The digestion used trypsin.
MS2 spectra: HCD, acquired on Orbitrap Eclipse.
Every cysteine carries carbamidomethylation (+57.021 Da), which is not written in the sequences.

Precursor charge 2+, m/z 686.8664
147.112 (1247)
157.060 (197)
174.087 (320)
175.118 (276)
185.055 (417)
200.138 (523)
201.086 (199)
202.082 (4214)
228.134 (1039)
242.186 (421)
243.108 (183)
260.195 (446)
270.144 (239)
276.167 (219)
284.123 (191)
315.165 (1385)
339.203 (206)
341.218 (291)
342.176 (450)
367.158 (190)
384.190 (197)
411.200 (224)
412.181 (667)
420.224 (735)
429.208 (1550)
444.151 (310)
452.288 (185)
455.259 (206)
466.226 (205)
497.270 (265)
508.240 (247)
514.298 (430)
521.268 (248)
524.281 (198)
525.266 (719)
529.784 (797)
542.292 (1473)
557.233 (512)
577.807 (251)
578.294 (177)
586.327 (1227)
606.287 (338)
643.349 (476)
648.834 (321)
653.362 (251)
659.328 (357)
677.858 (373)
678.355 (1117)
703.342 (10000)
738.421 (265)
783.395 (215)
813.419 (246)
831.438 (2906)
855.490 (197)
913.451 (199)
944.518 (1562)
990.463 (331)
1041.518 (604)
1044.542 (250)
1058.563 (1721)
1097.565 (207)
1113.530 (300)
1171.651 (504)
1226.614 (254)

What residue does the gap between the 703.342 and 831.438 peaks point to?
The residue mass of lysine (K) is 128.095, which matches the gap of 128.096.

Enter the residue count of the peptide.
Peptide length = 12 residues.

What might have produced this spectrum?
  SNLNLKPGECLK - 0.99

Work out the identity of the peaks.
147.112 → y1
174.087 → a2
185.055 → b2-NH3
200.138 → int. NL-CO
202.082 → b2
228.134 → int. NL
242.186 → y2-H2O
260.195 → y2
284.123 → int. PGE
315.165 → b3
341.218 → int. LNL
342.176 → int. NLN
411.200 → b4-H2O
412.181 → b4-NH3
420.224 → y3
429.208 → b4
444.151 → int. PGEC
455.259 → int. NLNL
514.298 → a5
521.268 → y9-NH3++
524.281 → b5-H2O
525.266 → b5-NH3
529.784 → y9++
542.292 → b5
557.233 → int. PGECL
586.327 → y10++
606.287 → y5
643.349 → y11++
653.362 → b6-NH3
677.858 → precursor-H2O++
678.355 → precursor-NH3++
703.342 → y6
813.419 → y7-H2O
831.438 → y7
944.518 → y8
1058.563 → y9
1113.530 → b10
1171.651 → y10
1226.614 → b11

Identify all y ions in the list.
y1, y2, y3, y5, y6, y7, y8, y9, y10 and y11.

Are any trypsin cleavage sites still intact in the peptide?
Zero missed sites.

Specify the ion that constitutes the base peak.
m/z 703.342 is assigned as y6, that is, the last 6 residues (PGECLK), charge 1+.